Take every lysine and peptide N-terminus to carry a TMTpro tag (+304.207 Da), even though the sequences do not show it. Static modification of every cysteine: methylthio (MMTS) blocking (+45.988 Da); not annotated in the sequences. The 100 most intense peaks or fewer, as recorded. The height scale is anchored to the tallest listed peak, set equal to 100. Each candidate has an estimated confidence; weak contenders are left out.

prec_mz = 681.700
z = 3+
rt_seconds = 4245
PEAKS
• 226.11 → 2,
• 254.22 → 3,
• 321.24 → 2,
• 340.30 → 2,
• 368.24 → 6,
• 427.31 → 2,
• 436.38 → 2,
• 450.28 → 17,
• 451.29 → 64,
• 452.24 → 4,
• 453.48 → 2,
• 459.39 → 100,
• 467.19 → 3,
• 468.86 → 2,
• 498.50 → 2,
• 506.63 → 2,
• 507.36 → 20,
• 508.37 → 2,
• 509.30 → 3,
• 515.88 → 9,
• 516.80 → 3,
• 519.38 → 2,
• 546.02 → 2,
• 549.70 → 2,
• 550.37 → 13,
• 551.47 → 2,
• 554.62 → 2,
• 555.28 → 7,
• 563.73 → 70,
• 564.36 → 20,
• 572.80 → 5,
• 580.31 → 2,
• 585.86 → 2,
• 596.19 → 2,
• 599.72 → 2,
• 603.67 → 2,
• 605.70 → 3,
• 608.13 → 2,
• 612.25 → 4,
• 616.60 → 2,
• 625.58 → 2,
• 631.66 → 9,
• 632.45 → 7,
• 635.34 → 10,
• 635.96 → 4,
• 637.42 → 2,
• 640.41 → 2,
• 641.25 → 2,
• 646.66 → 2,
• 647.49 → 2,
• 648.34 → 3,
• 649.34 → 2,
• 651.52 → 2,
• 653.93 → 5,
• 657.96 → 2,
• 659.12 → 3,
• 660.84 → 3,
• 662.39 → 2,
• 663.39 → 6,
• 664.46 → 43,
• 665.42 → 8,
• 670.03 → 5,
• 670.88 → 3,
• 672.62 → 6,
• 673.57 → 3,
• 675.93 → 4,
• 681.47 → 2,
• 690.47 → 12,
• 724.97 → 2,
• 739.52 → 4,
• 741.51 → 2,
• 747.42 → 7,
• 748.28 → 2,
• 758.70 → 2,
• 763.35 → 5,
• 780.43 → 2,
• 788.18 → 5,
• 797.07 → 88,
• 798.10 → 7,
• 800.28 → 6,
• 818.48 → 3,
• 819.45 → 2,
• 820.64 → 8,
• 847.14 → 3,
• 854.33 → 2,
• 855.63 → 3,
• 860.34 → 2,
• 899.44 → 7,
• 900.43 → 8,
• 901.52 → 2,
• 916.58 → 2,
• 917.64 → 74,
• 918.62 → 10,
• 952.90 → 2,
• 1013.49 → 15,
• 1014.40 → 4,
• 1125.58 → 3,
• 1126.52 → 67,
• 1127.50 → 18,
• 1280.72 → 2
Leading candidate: SSGCDVNLPGVNVK (almost certain, 99%)
PTMs: only the fixed ones
Formula: C74[13C]14H149N19[15N]4O27S2
Cleavages seen: 8 of 13
Species: Homo sapiens
Residues the ladder does not order: S1-D5, G10-V11
Identified fragments: 550.37 y2 +VK | 664.46 y3 +N | 820.64 y5 +GV | 917.64 y6 +P | 459.39 y6²⁺ | 515.88 y7²⁺ +L | 800.28 b5 | 899.44 b6 +V | 1013.49 b7 +N | 507.36 b7²⁺ | 1126.52 b8 +L | 563.73 b8²⁺ | 690.47 b11²⁺ +PGV | 747.42 b12²⁺ +N | 797.07 b13²⁺ +V | 450.28 b6²⁺ or y6-H2O²⁺ | 451.29 y1 or a2 | 551.47 y2 13C | 665.42 y3 13C | 918.62 y6 13C | 1014.40 b7 13C | 1127.50 b8 13C

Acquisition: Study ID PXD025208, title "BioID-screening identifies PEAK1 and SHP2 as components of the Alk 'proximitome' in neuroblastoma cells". Organism: Homo sapiens. The study used BioID proximity labelling to identify proteins near the receptor tyrosine kinase ALK in neuroblastoma cells. Cells expressing inducible ALK-BirA* fusions were stimulated with ALKAL ligands with or without the ALK inhibitor lorlatinib. Biotinylated proteins were pulled down and quantified by TMT multiplexing. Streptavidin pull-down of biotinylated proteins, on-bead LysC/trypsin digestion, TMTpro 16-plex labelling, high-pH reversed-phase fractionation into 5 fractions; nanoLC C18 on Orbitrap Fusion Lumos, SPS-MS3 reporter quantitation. The sample: strain: neuroblastoma cell line expressing inducible ALK-BirA*; material: cells; extract: streptavidin pull-down of biotinylated proteins. The sample was digested using trypsin. Spectra were recorded on Orbitrap Fusion Lumos using CID fragmentation. Low-resolution MS/MS; allow 0.5 m/z on fragment masses.